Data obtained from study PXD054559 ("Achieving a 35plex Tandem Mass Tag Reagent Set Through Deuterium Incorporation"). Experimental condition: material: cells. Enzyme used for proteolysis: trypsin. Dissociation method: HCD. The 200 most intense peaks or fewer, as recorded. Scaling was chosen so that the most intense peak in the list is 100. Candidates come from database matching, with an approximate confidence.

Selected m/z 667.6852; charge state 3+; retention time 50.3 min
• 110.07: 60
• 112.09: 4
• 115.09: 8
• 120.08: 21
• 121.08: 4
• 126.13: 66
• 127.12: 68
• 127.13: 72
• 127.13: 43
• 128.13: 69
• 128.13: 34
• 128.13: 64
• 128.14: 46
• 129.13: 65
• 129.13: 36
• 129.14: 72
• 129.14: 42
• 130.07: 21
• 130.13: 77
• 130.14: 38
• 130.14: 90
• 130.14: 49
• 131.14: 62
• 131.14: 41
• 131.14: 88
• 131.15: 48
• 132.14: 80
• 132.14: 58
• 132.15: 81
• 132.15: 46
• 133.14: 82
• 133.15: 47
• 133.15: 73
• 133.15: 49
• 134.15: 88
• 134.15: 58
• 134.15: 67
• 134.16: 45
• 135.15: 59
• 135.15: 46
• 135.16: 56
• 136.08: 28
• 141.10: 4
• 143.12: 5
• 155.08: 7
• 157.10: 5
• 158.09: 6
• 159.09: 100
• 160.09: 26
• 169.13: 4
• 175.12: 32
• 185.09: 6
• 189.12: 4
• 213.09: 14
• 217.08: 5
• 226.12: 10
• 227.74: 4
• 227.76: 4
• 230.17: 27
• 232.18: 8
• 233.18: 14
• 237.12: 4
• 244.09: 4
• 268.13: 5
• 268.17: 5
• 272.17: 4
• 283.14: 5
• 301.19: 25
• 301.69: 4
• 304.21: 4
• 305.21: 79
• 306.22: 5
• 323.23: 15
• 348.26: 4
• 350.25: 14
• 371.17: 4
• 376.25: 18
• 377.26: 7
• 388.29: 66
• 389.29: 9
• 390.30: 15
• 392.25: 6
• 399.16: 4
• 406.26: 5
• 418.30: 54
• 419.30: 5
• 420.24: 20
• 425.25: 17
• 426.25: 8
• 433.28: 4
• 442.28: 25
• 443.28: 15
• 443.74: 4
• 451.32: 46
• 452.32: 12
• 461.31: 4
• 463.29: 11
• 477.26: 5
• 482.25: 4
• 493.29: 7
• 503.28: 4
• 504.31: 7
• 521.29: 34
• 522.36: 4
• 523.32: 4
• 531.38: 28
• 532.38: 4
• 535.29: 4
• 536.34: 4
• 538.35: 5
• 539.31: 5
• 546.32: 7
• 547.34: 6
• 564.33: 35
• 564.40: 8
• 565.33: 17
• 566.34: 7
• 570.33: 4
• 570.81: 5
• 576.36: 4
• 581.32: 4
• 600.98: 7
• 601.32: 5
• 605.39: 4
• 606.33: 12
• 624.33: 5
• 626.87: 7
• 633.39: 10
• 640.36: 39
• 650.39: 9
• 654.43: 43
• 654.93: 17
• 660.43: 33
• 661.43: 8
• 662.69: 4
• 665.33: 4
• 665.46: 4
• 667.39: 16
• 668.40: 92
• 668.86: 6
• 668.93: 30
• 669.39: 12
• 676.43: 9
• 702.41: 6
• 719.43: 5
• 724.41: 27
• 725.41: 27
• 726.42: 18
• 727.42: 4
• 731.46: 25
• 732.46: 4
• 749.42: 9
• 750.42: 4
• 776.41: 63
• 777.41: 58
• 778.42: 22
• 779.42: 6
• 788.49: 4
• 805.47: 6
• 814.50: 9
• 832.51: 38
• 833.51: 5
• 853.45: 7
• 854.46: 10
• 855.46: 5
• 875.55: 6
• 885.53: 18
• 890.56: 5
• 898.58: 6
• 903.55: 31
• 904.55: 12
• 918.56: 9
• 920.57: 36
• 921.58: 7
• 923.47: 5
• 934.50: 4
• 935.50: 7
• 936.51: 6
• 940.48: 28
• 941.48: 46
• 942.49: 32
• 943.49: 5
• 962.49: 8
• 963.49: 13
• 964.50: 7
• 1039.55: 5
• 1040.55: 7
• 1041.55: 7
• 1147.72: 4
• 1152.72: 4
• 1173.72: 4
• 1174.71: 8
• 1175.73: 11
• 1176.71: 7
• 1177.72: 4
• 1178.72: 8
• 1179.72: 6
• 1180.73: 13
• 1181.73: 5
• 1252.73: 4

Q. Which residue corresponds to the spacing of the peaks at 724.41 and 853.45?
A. The gap amounts to 129.04; the matching residue is glutamate (E) at residue mass 129.04.

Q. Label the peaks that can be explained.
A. 112.09 -> imm(R-NH3), 126.13 -> reporter ion, 127.12 -> reporter ion, 127.13 -> reporter ion, 127.13 -> reporter ion, 128.13 -> reporter ion, 128.13 -> reporter ion, 128.13 -> reporter ion, 128.14 -> reporter ion, 129.13 -> reporter ion, 129.13 -> reporter ion, 129.14 -> reporter ion, 129.14 -> reporter ion, 130.13 -> reporter ion, 130.14 -> reporter ion, 130.14 -> reporter ion, 130.14 -> reporter ion, 131.14 -> reporter ion, 131.14 -> reporter ion, 131.14 -> reporter ion, 131.15 -> reporter ion, 132.14 -> reporter ion, 132.14 -> reporter ion, 132.15 -> reporter ion, 132.15 -> reporter ion, 133.14 -> reporter ion, 133.15 -> reporter ion, 133.15 -> reporter ion, 133.15 -> reporter ion, 134.15 -> reporter ion, 134.15 -> reporter ion, 134.15 -> reporter ion, 134.16 -> reporter ion, 135.15 -> reporter ion, 135.15 -> reporter ion, 135.16 -> reporter ion, 158.09 -> y1-NH3, 159.09 -> imm(W), 160.09 -> imm(W) M+1, 175.12 -> y1, 268.17 -> PGL internal, 283.14 -> GPQ internal, 305.21 -> whole tag, 306.22 -> whole tag M+1, 348.26 -> a1, 376.25 -> b1, 377.26 -> b1 M+1, 399.16 -> PDW internal, 425.25 -> y4-NH3, 426.25 -> y4-NH3 M+1, 442.28 -> y4, 443.28 -> y4 M+1, 463.29 -> b2, 536.34 -> a3, 546.32 -> b3-H2O, 564.33 -> b3, 565.33 -> b3 M+1, 566.34 -> b3 M+2, 570.33 -> y5, 724.41 -> y7, 776.41 -> b5, 777.41 -> b5 M+1, 778.42 -> b5 M+2, 779.42 -> b5 M+3, 853.45 -> y8, 923.47 -> y9-NH3, 934.50 -> a6, 940.48 -> y9, 962.49 -> b6, 1039.55 -> y10

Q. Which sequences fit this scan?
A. (tmtpro)-ASTPDWVSEGPQPGLR [confident]

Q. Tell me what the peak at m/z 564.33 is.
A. The peak at m/z 564.33 belongs to b3, i.e. the first 3 residues (AST), charge 1+.

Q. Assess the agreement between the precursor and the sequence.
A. The m/z calculates to 667.6835, so the error is +2.5 ppm.

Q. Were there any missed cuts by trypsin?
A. Missed cleavages: none.